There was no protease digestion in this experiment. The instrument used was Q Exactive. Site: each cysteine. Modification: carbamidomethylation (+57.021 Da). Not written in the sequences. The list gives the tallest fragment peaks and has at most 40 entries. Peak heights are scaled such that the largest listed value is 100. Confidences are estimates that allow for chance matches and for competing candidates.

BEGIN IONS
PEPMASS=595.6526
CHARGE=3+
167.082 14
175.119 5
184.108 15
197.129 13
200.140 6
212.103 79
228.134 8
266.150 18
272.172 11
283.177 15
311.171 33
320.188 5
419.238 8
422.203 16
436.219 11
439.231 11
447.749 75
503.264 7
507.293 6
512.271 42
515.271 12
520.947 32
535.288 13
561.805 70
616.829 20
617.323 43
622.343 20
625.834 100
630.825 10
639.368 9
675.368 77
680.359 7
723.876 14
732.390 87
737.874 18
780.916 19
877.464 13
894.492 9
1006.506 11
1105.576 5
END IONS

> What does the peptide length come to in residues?
Number of residues: 16.

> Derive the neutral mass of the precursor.
1783.936 Da, the result of (m/z minus 1.00728) times 3.

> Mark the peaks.
y1 +R (175.119) | y2 +P (272.172) | y5 +PNR (639.368) | y5 2+ (320.188) | y7 2+ +PT (419.238) | y8 +G (894.492) | y8 2+ (447.749) | y9 2+ +E (512.271) | y10 2+ +V (561.805) | y11 2+ +Q (625.834) | y12 2+ +V (675.368) | y13 2+ +N (732.390) | y14 2+ +P (780.916) | y14 3+ (520.947) | b4 (436.219) | b5 +V (535.288) | y5-NH3 (622.343) | y8-NH3 (877.464) | y8-NH3 2+ (439.231) | y9-NH3 (1006.506) | y9-H2O 2+ (503.264) | y10-NH3 (1105.576) | y11-H2O 2+ (616.829) | y11-NH3 2+ (617.323) | y13-NH3 2+ (723.876) | a2 (197.129) | a5 (507.293) | internal-PN-CO (184.108) | internal-VQ-CO (200.140) | internal-PN (212.103) | internal-VQ (228.134) | internal-PNV (311.171)

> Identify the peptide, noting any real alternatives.
(pyro)-QLPNVQVEGPTPNRPR, probability 0.99